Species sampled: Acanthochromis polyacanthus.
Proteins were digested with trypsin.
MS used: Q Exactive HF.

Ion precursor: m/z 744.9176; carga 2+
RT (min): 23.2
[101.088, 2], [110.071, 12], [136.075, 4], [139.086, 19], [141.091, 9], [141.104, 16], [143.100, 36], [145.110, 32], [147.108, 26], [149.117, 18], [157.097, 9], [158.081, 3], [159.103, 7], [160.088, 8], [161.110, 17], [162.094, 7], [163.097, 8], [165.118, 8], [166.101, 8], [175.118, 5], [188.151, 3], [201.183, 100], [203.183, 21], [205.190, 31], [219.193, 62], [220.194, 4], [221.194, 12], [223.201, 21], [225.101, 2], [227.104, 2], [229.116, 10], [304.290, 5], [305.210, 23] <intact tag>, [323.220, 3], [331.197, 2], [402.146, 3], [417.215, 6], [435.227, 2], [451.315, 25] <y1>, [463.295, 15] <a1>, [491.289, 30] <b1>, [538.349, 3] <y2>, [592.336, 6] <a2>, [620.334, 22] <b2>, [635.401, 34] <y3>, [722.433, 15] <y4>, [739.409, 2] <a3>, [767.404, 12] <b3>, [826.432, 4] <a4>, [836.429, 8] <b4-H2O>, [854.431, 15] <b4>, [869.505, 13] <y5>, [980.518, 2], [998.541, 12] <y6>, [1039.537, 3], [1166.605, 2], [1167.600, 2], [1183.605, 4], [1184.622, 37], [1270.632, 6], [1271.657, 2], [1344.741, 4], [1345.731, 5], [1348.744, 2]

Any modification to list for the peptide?
Yes. Reportable: an iTRAQ 8-plex tag on the N-terminus and an iTRAQ 8-plex tag on K7.

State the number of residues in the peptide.
Residue count: 7.

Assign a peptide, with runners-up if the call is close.
(+304.21)-WEFSPSK(+304.21)
Confidence: confident

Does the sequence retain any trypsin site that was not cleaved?
Count: 0.